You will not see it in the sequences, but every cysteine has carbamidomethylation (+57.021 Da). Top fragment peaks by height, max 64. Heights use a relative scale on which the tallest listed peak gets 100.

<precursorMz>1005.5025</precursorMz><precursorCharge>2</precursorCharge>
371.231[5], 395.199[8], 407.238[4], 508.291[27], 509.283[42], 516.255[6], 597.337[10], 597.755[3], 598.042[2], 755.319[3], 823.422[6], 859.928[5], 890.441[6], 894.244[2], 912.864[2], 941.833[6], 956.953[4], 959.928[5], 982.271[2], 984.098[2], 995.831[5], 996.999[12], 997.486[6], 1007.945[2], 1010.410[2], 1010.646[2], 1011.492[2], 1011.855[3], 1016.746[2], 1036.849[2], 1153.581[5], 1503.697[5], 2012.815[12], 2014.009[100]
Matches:
1. LTRPEPETTQAYDLGYR, 90%
PTMs: none
Molecular formula: C88H136N24O30
Calculated mass: 2008.9854 Da
Precursor mass error: +2.5 ppm
Bonds covered: 5 of 16
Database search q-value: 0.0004
Source protein: TonB-dependent receptor (CCNA_00210, A0A0H3C4Q2)
Protein positions: 589-605
Species: Caulobacter vibrioides
Residues whose order the peaks leave open: L1-E5, P6-E7, T8-Q10, A11-D13, G15-R17
Marked peaks:
395.20 y3
508.29 y4
597.34 b5
823.42 b7
997.00 prec-NH3 2+
1153.58 b10

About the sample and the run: The sample derives from Caulobacter vibrioides NA1000. The sample: strain: NA1000; medium: PYE. Proteolysis was carried out with trypsin. Mass spectrometer used: timsTOF Pro.